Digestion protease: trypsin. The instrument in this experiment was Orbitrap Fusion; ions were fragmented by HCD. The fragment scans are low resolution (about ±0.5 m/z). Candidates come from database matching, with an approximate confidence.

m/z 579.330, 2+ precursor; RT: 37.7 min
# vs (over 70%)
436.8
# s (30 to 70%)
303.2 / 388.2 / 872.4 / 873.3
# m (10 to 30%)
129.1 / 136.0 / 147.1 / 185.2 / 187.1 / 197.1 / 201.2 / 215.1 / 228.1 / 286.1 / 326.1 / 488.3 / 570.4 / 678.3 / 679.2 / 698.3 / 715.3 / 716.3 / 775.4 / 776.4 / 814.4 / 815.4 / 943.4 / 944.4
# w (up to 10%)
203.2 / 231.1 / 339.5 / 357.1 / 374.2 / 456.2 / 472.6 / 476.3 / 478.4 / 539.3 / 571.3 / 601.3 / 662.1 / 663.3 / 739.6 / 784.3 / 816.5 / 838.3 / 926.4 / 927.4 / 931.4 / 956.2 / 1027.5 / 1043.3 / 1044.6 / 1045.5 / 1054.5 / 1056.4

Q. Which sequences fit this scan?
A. LTEVNLNNIK
Reliability: almost certain

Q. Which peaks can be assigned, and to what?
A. 129.1 y1-H2O | 147.1 y1 | 187.1 a2 | 197.1 b2-H2O | 215.1 b2 | 326.1 b3-H2O | 357.1 y3-NH3 | 374.2 y3 | 488.3 y4 | 539.3 b5-H2O | 570.4 precursor-H2O++ | 601.3 y5 | 698.3 y6-NH3 | 715.3 y6 | 784.3 b7 | 814.4 y7 | 926.4 y8-NH3 | 943.4 y8 | 1027.5 y9-NH3 | 1044.6 y9

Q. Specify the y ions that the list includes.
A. y1, y3, y4, y5, y6, y7, y8 and y9.

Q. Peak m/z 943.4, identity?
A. The ion y8 gives the peak at m/z 943.4; it corresponds to the last 8 residues (EVNLNNIK), charge 1+.

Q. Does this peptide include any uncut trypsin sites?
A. No missed sites.